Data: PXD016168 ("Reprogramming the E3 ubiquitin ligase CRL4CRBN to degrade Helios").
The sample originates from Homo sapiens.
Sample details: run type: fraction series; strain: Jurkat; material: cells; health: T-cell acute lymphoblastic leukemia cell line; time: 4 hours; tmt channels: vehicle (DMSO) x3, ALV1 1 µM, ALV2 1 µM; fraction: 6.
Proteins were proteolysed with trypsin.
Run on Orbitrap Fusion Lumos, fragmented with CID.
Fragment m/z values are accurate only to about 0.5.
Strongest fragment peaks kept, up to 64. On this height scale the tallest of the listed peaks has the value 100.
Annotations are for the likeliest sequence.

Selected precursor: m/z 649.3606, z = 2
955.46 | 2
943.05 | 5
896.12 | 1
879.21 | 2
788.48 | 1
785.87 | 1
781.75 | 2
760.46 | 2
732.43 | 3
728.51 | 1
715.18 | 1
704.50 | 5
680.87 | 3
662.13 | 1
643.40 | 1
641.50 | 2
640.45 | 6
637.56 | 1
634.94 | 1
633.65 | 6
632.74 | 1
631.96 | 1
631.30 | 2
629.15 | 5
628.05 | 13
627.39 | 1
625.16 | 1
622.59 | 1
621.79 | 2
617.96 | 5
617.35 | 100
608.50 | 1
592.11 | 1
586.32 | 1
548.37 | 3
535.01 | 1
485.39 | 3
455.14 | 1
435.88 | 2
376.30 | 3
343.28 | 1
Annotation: [(955.46, "y8")]
Best candidate: (tmt)-INLAFM(ox)STR, 90%
Mass error: +0.3 ppm | Explained intensity: 1% | Cleavages seen: 1 of 8 | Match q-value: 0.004 | Taxon: Homo sapiens | Observed mass: 1296.707 Da | Residues the ladder does not order: N2-R9